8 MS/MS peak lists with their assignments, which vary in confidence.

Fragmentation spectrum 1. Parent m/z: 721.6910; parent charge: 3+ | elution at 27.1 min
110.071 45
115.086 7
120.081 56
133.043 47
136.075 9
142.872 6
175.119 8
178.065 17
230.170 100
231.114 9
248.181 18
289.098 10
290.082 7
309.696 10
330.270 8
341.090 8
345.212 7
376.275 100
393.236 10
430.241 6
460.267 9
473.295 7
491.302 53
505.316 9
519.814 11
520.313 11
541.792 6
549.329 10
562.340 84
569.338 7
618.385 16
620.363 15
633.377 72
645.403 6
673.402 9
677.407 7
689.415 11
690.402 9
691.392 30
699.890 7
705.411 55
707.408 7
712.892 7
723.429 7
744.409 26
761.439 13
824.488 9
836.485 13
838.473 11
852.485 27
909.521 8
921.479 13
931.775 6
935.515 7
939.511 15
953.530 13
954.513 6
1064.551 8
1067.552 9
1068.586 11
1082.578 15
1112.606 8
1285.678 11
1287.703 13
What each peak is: 376.28: y1 +K[TMT6plex]; 491.30: y2 +D; 562.34: y3 +A; 633.38: y4 +A; 761.44: y5 +Q; 921.48: y6 +C[Carbamidomethyl]; 393.24: b1 +[TMT6plex]-Y; 705.41: b4 +K[Acetyl]AA; 852.49: b5 +F; 953.53: b6 +T; 1082.58: b7 +E; 541.79: b7²⁺; 473.30: y2-H2O; 744.41: y5-NH3; 935.52: b6-H2O; 1064.55: b7-H2O; 824.49: a5; 289.10: internal C[Carbamidomethyl]Q; 290.08: internal EC[Carbamidomethyl]; 120.08: imm. F; 133.04: imm. C(cam); 136.08: imm. Y; 230.17: whole tag
Proposed sequence: [TMT6plex]-YK[Acetyl]AAFTEC[Carbamidomethyl]C[Carbamidomethyl]QAADK[TMT6plex]
How sure: 90%

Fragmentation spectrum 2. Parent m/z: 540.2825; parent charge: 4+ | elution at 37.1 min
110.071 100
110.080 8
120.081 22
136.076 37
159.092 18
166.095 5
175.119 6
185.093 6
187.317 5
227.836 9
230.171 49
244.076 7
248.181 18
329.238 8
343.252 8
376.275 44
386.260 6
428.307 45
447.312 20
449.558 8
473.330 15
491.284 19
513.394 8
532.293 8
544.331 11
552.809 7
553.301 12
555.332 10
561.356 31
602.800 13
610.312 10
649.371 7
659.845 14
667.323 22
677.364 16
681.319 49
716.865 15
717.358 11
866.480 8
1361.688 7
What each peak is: 376.28: y1 +K[TMT6plex]; 447.31: y2 +A; 561.36: y3 +N; 552.81: y8²⁺; 610.31: y9²⁺ +D; 659.85: y10²⁺ +V; 491.28: b2 +[TMT6plex]-FN; 677.36: b3 +W; 544.33: y3-NH3; 649.37: a3; 110.07: imm. H; 120.08: imm. F; 136.08: imm. Y; 159.09: imm. W; 230.17: whole tag
Proposed sequence: [TMT6plex]-FNWYVDGVEVHNAK[TMT6plex] with a sodium ion in place of a proton (+21.982 Da) (unlocalised)
How sure: 90%

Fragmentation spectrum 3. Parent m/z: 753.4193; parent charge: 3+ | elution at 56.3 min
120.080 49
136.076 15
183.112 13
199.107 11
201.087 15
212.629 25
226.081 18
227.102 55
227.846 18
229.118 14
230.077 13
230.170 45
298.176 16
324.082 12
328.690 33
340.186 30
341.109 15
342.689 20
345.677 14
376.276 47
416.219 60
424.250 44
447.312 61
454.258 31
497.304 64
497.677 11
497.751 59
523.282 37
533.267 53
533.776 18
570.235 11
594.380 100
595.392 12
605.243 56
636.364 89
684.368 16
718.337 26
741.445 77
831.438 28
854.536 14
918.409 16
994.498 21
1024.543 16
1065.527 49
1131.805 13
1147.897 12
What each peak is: 376.28: y1 +K[TMT6plex]; 447.31: y2 +A; 594.38: y3 +F; 741.45: y4 +F; 854.54: y5 +L; 424.25: b1 +[TMT6plex]-H[Carbamidomethyl]; 212.63: b1²⁺; 684.37: b3 +PY; 342.69: b3²⁺; 831.44: b4 +F; 416.22: b4²⁺; 994.50: b5 +Y; 497.75: b5²⁺; 1065.53: b6 +A; 533.27: b6²⁺; 199.11: internal PE-CO; 227.10: internal PE; 340.19: internal PEL; 120.08: imm. F; 136.08: imm. Y; 230.17: whole tag
Proposed sequence: [TMT6plex]-H[Carbamidomethyl]PYFYAPELLFFAK[TMT6plex]
How sure: 90%

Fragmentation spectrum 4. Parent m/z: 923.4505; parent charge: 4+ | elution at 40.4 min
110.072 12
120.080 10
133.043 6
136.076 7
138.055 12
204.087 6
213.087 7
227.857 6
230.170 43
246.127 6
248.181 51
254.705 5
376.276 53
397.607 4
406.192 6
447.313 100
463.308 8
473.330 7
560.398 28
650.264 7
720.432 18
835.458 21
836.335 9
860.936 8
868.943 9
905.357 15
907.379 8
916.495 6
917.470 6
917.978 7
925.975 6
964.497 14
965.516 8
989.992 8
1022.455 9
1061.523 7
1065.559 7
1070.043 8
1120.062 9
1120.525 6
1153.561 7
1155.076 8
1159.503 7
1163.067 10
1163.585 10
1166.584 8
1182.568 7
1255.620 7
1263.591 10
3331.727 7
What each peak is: 376.28: y1 +K[TMT6plex]; 447.31: y2 +A; 560.40: y3 +I; 720.43: y4 +C[Carbamidomethyl]; 835.46: y5 +D; 964.50: y6 +E; 1065.56: y7 +T; 1166.58: y8 +T; 836.34: b4; 1022.46: b6 +SV; 868.94: b11²⁺; 989.99: b13²⁺ +IE; 1163.07: b16²⁺ +C[Carbamidomethyl]VS; 905.36: b5-H2O; 1061.52: b14-NH3²⁺; 133.04: imm. C(cam); 230.17: whole tag
Proposed sequence: [TMT6plex]-C[Carbamidomethyl]DEW[Oxidation]SVNSVGK[TMT6plex]IEC[Carbamidomethyl]VSAETTEDC[Carbamidomethyl]IAK[TMT6plex]
How sure: 30%

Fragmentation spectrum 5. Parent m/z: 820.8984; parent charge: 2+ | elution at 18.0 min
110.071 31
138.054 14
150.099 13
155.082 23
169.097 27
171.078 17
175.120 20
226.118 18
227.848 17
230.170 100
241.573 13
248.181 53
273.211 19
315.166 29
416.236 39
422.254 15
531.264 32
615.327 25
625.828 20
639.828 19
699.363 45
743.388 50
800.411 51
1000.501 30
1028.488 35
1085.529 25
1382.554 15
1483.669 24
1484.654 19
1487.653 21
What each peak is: 315.17: y4; 416.24: b2 +[TMT6plex]-GE; 615.33: b5 +AGA; 743.39: b6 +Q; 800.41: b7 +G; 1028.49: b9 +PM; 1085.53: b10 +G; 1000.50: a9; 226.12: internal GPA; 230.17: whole tag
Proposed sequence: [TMT6plex]-GEAGAQGPMGPSGPAGA
How sure: 90%

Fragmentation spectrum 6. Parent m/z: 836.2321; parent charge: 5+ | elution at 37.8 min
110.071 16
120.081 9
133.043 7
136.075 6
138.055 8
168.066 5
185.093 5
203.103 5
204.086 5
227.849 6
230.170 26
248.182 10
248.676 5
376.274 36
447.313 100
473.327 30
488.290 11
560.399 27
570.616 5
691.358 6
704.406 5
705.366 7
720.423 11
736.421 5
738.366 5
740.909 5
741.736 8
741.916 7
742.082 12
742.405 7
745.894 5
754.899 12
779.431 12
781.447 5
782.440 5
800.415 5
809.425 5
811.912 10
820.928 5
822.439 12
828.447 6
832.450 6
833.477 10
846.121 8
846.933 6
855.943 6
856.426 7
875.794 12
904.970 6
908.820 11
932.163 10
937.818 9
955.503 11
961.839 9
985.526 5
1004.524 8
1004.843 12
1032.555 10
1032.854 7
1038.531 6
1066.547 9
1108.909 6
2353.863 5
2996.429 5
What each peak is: 376.27: y1 +K[TMT6plex]; 447.31: y2 +A; 560.40: y3 +I; 720.42: y4 +C[Carbamidomethyl]; 488.29: b4²⁺; 705.37: b7²⁺ +EW[Dioxidation]S; 754.90: b8²⁺ +V; 811.91: b9²⁺ +N; 904.97: b11²⁺ +SV; 741.74: b13³⁺ +GK[TMT6plex]; 779.43: b14³⁺ +I; 822.44: b15³⁺ +E; 875.79: b16³⁺ +C[Carbamidomethyl]; 908.82: b17³⁺ +V; 937.82: b18³⁺ +S; 1004.52: b20³⁺ +AE; 745.89: b8-H2O²⁺; 846.93: b10-NH3²⁺; 185.09: internal TT-H2O; 203.10: internal TT; 133.04: imm. C(cam); 230.17: whole tag
Proposed sequence: [TMT6plex]-LK[TMT6plex]C[Carbamidomethyl]DEW[Dioxidation]SVNSVGK[TMT6plex]IEC[Carbamidomethyl]VSAETTEDC[Carbamidomethyl]IAK[TMT6plex]
How sure: 85%

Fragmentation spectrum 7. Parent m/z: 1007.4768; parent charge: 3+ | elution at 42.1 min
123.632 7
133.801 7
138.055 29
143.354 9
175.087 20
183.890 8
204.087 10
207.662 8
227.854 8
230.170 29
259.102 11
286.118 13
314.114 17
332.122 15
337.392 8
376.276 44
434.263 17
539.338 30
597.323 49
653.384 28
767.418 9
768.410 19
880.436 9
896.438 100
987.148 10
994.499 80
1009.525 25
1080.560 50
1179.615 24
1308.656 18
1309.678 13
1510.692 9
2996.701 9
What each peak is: 376.28: y1 +K[TMT6plex]; 539.34: y2 +Y; 653.38: y3 +N; 768.41: y4 +N[Deamidated]; 994.50: y6 +PE; 1510.69: y11; 434.26: b2 +[TMT6plex]-GF; 597.32: b3 +Y; 896.44: b6 +PSD; 1009.53: b7 +I; 880.44: y5-NH3; 230.17: whole tag
Proposed sequence: [TMT6plex]-GFYPSDISVEWESN[Deamidated]GQPEN[Deamidated]NYK[TMT6plex]
How sure: 75%
Competing matches: [TMT6plex]-GFYPSDISVEWESNGQ[Deamidated]PEN[Deamidated]NYK[TMT6plex], 10%

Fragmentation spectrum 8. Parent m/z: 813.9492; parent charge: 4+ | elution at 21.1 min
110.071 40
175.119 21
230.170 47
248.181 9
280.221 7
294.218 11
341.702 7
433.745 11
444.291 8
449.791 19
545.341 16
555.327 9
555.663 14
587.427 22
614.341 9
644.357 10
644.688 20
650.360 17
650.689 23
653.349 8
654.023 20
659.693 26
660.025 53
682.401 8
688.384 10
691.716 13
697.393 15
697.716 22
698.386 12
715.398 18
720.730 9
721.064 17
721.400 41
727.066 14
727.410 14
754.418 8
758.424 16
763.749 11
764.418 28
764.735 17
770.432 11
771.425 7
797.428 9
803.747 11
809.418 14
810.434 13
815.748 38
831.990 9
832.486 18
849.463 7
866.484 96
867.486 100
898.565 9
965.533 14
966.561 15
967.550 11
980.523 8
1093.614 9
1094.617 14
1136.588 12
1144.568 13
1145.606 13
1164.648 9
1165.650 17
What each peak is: none
Proposed sequence: unidentified

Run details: The sample was obtained from Homo sapiens. The sample: material: vitreous humor. The digest was prepared with trypsin. Data were collected with HCD fragmentation on Orbitrap Exploris 480.